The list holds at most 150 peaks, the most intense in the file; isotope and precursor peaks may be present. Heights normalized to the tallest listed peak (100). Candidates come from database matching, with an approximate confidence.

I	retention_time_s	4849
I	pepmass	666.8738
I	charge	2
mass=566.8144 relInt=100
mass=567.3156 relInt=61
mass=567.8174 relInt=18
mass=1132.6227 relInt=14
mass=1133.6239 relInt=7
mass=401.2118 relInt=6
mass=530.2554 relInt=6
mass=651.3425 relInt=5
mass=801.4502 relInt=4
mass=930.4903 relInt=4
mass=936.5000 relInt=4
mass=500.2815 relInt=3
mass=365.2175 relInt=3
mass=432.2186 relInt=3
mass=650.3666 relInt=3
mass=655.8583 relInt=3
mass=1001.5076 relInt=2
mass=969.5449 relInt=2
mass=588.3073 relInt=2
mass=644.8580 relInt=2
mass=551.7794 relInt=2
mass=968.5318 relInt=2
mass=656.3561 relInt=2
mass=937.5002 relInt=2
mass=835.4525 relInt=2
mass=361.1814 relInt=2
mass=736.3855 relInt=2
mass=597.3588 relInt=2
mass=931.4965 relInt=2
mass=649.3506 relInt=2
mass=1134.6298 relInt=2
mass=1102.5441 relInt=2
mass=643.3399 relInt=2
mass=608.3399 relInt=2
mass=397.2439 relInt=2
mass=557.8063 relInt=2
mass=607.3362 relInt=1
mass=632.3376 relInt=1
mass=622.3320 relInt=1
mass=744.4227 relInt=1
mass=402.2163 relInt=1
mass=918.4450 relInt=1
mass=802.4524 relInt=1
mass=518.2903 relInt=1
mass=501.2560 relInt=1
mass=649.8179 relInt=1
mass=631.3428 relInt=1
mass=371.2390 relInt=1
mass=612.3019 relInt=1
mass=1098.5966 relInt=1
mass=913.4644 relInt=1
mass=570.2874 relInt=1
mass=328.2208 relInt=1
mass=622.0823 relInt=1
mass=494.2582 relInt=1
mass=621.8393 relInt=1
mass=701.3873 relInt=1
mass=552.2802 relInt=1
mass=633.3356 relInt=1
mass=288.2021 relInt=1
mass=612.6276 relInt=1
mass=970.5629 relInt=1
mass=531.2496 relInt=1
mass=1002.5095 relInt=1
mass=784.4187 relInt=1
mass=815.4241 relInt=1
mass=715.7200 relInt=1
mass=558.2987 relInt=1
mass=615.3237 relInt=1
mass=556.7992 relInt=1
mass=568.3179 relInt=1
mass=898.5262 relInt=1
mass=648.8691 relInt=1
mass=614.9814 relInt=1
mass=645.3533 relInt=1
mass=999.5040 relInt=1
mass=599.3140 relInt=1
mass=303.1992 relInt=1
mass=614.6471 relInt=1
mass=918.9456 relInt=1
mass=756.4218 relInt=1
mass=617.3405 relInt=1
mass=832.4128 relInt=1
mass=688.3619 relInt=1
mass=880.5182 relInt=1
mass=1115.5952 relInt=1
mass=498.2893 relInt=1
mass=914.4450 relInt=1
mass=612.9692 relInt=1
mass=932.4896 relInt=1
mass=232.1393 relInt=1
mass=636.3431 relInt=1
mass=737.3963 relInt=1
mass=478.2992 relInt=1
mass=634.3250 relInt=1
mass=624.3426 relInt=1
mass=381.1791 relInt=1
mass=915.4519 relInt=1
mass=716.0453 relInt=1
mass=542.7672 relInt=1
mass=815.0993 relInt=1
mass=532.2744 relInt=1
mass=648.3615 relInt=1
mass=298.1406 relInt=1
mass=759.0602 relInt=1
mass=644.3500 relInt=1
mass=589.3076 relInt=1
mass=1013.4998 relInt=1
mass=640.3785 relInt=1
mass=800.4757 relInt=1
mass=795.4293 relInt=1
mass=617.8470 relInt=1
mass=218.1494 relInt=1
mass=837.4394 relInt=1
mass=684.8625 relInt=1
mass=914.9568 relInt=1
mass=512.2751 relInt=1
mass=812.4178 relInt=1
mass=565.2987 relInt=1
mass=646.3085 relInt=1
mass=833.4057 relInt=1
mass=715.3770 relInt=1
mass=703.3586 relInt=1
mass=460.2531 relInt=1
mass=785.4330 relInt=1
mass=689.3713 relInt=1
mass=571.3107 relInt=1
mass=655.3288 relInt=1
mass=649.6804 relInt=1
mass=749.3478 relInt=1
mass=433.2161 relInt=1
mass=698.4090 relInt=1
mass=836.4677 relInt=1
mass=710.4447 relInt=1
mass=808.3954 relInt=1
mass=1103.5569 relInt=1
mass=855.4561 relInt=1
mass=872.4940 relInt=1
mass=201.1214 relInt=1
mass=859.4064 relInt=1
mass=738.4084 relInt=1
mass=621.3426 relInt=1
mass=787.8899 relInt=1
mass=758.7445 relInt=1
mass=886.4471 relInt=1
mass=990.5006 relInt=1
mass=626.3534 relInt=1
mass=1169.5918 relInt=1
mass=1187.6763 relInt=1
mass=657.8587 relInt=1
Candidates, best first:
#1 VTPVTVEELFAK	near certain
Chemical formula: C62H101N13O19
Theoretical neutral mass: 1331.7337 Da
Backbone bonds with an ion: 9 of 11
Labelled peaks: 201.1214 = b2, 218.1494 = y2, 365.2175 = y3, 397.2439 = b4, 478.2992 = y4, 498.2893 = b5, 518.2903 = y9++, 557.8063 = y10-H2O++, 558.2987 = y10-NH3++, 566.8144 = y10++, 567.3156 = y10++ isotope, 567.8174 = y10++ 2nd isotope, 568.3179 = y10++ 3rd isotope, 597.3588 = b6, 617.3405 = y11++, 617.8470 = y11++ isotope, 655.3288 = internal PVTVEE, 736.3855 = y6, 835.4525 = y7, 837.4394 = b8-H2O, 936.5000 = y8, 937.5002 = y8 isotope, 968.5318 = b9, 1115.5952 = b10, 1132.6227 = y10, 1133.6239 = y10 isotope, 1134.6298 = y10 2nd isotope

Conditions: The proteins were cleaved with trypsin. MS instrument: LTQ Orbitrap Velos | fragmentation: CID.